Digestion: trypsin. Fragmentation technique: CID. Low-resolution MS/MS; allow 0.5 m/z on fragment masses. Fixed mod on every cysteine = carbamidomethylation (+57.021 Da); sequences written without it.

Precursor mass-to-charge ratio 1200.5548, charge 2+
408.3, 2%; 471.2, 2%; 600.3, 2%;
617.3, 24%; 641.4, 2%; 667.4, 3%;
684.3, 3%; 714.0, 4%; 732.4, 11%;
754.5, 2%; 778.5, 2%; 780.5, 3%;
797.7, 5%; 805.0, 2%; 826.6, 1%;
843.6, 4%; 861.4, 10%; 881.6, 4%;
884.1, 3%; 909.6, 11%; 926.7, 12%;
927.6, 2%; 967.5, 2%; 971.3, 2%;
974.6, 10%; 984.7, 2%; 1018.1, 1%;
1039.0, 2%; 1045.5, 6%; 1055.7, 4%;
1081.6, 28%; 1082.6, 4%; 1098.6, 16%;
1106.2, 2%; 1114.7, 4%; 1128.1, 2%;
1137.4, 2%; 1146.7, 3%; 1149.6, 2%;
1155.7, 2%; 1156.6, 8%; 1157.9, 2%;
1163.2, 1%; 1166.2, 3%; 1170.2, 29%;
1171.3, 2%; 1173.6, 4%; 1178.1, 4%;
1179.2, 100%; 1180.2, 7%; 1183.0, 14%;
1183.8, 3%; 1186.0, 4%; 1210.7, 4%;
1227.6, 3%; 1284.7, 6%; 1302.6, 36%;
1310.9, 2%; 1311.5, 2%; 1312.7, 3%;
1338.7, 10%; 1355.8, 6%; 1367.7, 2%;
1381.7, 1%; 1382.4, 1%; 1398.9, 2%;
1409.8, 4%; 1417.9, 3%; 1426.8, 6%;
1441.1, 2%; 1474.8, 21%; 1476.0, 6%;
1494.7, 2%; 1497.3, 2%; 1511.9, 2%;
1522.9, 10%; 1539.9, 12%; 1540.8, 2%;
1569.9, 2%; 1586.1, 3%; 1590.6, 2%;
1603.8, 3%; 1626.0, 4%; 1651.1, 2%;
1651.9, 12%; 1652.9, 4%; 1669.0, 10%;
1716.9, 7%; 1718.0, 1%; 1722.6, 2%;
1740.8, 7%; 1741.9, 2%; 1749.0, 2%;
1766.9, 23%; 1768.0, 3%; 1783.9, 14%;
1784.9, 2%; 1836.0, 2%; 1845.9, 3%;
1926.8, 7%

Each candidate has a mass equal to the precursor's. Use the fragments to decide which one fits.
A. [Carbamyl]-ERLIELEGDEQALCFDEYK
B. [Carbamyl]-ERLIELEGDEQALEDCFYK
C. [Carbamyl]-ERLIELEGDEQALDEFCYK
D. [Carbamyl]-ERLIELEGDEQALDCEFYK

B.

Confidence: 85%
Matched peaks:
617.3 y4
732.4 y5
861.4 y6
974.6 y7
1045.5 y8
1173.6 y9
1302.6 y10
1474.8 y12
1603.8 y13
1716.9 y14
1845.9 y15
1114.7 y18(2+)
684.3 b5
797.7 b6
926.7 b7
1098.6 b9
1227.6 b10
1355.8 b11
1426.8 b12
1539.9 b13
1669.0 b14
1783.9 b15
1155.7 y9-H2O
1156.6 y9-NH3
1284.7 y10-H2O
667.4 b5-NH3
780.5 b6-NH3
909.6 b7-NH3
1081.6 b9-NH3
1210.7 b10-NH3
1338.7 b11-NH3
1409.8 b12-NH3
1522.9 b13-NH3
1651.9 b14-NH3
1766.9 b15-NH3
1926.8 b16-NH3
927.6 b7 isotope
1082.6 b9-NH3 isotope
1476.0 y12 isotope
1540.8 b13 isotope
1652.9 b14-NH3 isotope
1718.0 y14 isotope
1768.0 b15-NH3 isotope
1784.9 b15 isotope